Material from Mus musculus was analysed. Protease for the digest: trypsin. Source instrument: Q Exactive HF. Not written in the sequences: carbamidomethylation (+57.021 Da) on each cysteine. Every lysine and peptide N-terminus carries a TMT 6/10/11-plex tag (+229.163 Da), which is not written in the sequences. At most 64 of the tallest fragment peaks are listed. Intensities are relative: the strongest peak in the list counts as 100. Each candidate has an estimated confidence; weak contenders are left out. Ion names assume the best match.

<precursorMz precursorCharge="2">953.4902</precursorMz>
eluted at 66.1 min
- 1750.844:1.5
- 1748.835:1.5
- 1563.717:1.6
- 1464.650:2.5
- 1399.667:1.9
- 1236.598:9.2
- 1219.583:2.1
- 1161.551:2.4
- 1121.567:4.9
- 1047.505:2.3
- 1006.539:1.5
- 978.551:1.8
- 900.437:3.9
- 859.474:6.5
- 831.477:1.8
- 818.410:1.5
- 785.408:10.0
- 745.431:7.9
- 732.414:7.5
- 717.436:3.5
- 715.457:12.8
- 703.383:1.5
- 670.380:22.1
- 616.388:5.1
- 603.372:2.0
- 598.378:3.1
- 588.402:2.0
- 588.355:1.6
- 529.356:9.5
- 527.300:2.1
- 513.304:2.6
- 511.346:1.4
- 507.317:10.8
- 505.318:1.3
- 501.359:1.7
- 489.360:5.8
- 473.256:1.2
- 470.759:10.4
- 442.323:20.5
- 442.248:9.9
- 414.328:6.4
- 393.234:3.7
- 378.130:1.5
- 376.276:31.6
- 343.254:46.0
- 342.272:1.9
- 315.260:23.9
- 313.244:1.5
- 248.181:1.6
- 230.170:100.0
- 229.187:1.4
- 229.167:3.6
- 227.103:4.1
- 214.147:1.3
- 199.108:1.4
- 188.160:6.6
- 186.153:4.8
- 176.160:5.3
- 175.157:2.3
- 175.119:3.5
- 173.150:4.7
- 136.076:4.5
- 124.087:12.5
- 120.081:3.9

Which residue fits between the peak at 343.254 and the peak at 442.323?
The peaks are 99.069 apart, matching valine (V) with residue mass 99.068.

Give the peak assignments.
y_1 at 376.28, y_2 at 507.32, y_3 at 670.38, y_4 at 785.41, y_5 at 900.44, y_6 at 1047.51, y_7 at 1161.55, y_10 at 1464.65, y_11 at 1563.72, b_1 at 343.25, b_2 at 442.32, b_3 at 529.36, b_4 at 616.39, b_5 at 745.43, b_6 at 859.47, b_7 at 1006.54, b_8 at 1121.57, b_9 at 1236.60, b_10 at 1399.67, b_3-H2O at 511.35, b_4-H2O at 598.38, a_1 at 315.26, a_2 at 414.33, a_3 at 501.36, a_5 at 717.44, a_6 at 831.48, a_7 at 978.55, internal FDD at 378.13, F immonium at 120.08, Y immonium at 136.08, cleaved tag at 230.17

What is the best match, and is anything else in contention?
LVSSENFDDYMK, almost certain

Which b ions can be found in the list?
b1, b2, b3, b4, b5, b6, b7, b8, b9 and b10.